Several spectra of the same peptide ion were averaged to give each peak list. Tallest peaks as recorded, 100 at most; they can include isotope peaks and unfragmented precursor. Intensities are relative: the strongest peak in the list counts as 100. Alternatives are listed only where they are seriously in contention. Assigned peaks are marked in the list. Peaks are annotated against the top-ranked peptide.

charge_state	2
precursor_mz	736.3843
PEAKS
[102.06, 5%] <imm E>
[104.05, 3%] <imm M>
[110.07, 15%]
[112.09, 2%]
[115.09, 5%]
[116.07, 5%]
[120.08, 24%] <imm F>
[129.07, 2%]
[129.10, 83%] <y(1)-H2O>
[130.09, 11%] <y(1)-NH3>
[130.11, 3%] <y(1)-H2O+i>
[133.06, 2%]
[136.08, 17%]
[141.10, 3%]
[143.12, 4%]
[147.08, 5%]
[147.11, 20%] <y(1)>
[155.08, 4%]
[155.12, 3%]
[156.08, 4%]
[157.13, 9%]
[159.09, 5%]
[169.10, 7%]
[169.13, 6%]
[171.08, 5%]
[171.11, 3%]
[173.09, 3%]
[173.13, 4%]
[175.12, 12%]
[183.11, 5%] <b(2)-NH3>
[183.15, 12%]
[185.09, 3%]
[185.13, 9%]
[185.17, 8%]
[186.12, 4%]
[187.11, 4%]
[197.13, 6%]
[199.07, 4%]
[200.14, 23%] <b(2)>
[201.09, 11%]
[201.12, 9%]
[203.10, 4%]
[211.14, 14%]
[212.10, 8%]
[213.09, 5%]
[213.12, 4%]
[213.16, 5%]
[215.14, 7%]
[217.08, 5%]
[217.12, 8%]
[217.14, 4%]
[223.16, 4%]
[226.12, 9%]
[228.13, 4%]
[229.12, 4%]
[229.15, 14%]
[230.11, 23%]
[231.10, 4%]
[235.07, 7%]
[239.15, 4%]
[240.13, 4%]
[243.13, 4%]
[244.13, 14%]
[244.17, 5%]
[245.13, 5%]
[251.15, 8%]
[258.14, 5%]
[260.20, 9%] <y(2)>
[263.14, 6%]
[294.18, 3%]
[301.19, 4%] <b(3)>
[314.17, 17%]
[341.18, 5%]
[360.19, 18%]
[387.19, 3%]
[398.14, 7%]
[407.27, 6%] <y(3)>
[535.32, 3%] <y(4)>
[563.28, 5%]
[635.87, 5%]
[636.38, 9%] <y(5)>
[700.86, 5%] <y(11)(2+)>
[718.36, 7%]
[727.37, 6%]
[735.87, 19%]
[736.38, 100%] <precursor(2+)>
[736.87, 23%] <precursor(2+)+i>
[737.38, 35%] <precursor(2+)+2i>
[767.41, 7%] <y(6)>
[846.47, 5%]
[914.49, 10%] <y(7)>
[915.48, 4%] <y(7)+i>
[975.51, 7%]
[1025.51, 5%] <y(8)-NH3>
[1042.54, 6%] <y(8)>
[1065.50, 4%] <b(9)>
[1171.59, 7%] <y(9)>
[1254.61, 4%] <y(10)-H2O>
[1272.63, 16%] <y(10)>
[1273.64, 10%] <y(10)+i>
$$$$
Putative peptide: AKTEQFMTQFLK
Conf.: 0.99
Modifications: none; Elemental formula: C67H106N16O19S; Calculated monoisotopic mass: 1470.7541 Da; Residues the ladder does not order: none

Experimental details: organism=Escherichia coli. MS2 fragmentation method: HCD.